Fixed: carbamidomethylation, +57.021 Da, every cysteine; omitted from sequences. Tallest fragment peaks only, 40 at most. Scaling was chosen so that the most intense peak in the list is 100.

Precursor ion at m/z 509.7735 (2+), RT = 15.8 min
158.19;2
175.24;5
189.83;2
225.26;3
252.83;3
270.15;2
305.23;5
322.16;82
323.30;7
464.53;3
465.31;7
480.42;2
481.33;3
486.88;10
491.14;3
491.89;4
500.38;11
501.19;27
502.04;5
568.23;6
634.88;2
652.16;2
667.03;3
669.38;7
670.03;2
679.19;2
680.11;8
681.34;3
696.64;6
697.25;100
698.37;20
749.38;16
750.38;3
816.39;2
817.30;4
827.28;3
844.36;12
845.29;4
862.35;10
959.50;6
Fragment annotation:
mz,ion
322.16,y2+ +FR
652.16,y5+ +NSE
749.38,y6+ +P
862.35,y7+ +L
270.15,b2+ +RL
481.33,b4+ +PN
568.23,b5+ +S
697.25,b6+ +E
844.36,b7+ +F
827.28,b7-NH3+
669.38,a6+
816.39,a7+
500.38,precursor-H2O++
698.37,b6+ 13C
750.38,y6+ 13C
Interpretation: RLPNSEFR, 99%
Calculated monoisotopic mass: 1017.5356 Da
Mass error: -3.1 ppm
Explained intensity: 68%
Cleavages seen: 7 of 7
Source protein: DNA gyrase subunit A (gyrA, A0A2T5IIJ2)
Protein's organism: Trichococcus patagoniensis

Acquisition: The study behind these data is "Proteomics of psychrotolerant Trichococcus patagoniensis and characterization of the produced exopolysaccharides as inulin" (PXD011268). Sample: Trichococcus patagoniensis. Recorded for this sample: strain: DSM 18806T; material: cells; treatment: growth at 30 °C; extract: French press lysate, in-gel tryptic digest; fraction: gel slice a. The peptides result from digestion with trypsin. Fragmentation was carried out by CID, with LTQ Orbitrap as the instrument. Fragment m/z values are accurate only to about 0.5.